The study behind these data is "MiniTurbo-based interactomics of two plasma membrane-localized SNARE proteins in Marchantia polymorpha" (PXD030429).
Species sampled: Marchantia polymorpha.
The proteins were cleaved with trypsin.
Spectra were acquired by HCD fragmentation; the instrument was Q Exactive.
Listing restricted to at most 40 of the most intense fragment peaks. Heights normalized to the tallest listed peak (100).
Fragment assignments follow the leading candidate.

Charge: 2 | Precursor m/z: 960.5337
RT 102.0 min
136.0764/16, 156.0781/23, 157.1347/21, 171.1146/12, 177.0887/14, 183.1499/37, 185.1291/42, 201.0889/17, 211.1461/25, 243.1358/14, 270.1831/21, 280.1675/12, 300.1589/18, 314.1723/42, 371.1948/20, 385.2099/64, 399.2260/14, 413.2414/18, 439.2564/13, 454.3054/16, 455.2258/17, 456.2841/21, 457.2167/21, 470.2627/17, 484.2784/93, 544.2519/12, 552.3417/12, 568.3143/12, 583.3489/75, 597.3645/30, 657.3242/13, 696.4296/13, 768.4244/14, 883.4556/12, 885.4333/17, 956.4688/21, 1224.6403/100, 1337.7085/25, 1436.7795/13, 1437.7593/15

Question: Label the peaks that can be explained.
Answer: 156.0781 y1 +H | 455.2258 y4 +DAI | 568.3143 y5 +I | 768.4244 y7 +SL | 883.4556 y8 +D | 1224.6403 y11 +PLM | 1337.7085 y12 +L | 1436.7795 y13 +V | 185.1291 b2 +AL | 314.1723 b3 +E | 385.2099 b4 +A | 484.2784 b5 +V | 583.3489 b6 +V | 696.4296 b7 +L | 157.1347 a2 | 456.2841 a5 | 171.1146 int(AV) | 183.1499 int(LP-CO) | 201.0889 int(EA) | 211.1461 int(LP) | 243.1358 int(LE) | 270.1831 int(AVV) | 300.1589 int(EAV) | 399.2260 int(EAVV) | 413.2414 int(LEAV) | 457.2167 int(PLMD)

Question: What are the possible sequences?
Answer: ALEAVVLPLMDSLIDAIH - confident, 99%

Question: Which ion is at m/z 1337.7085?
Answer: The signal at m/z 1337.7085 is annotated y12: the last 12 residues (LPLMDSLIDAIH), charge 1+.

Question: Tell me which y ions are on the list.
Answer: y1, y4, y5, y7, y8, y11, y12 and y13.